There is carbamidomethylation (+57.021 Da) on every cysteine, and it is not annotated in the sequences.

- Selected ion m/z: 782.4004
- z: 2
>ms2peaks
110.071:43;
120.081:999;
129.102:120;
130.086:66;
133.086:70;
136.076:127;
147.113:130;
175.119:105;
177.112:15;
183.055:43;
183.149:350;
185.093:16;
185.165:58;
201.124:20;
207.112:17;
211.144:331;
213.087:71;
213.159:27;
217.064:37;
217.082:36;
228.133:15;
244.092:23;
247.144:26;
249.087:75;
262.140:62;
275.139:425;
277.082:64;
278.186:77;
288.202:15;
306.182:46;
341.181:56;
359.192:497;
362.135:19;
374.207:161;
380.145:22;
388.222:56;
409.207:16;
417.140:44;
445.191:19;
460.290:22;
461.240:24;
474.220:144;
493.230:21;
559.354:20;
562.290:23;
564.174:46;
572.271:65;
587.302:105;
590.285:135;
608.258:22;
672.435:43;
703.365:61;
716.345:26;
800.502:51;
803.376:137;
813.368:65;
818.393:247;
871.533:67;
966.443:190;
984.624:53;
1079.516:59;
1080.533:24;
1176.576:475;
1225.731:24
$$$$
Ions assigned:
| m/z | ion |
|---|---|
| 147.11 | y1+ |
| 262.14 | y2+ |
| 359.19 | y3+ |
| 474.22 | y4+ |
| 587.30 | y5+ |
| 716.35 | y6+ |
| 803.38 | y7+ |
| 966.44 | y8+ |
| 1079.52 | y9+ |
| 1176.58 | y10+ |
| 275.14 | b2+ |
| 388.22 | b3+ |
| 129.10 | y1-H2O+ |
| 130.09 | y1-NH3+ |
| 341.18 | y3-H2O+ |
| 247.14 | a2+ |
| 183.15 | int(IP-CO) |
| 185.09 | int(DP-CO) |
| 211.14 | int(IP) |
| 213.09 | int(DP) |
| 217.08 | int(SE) |
| 362.14 | int(YSE-H2O) |
| 374.21 | int(PLY) |
| 380.15 | int(YSE) |
| 445.19 | int(SEID) |
| 461.24 | int(PLYS) |
| 493.23 | int(LYSE) |
| 590.29 | int(PLYSE) |
| 703.37 | int(PLYSEI) |
| 120.08 | immonium F |
| 136.08 | immonium Y |
Sequence: [Formyl]-VFIPLYSEIDPDK
Conf.: 0.85
Not ruled out: n/a
Chemical formula: C74H110N14O23; Error: -0.4 ppm; Bonds covered: 11 of 12

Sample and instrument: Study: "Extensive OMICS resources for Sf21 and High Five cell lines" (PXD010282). Organisms in this study: Spodoptera frugiperda and Trichoplusia ni. Sample details: strain: Sf21; material: cells; extract: tryptic peptides, high pH reversed-phase prefractionated; method: MaxQuant Andromeda peak list, HCD FTMS. The enzyme used for digestion was trypsin. Processing: isotope clusters collapsed and converted to charge 1; other peaks left as measured.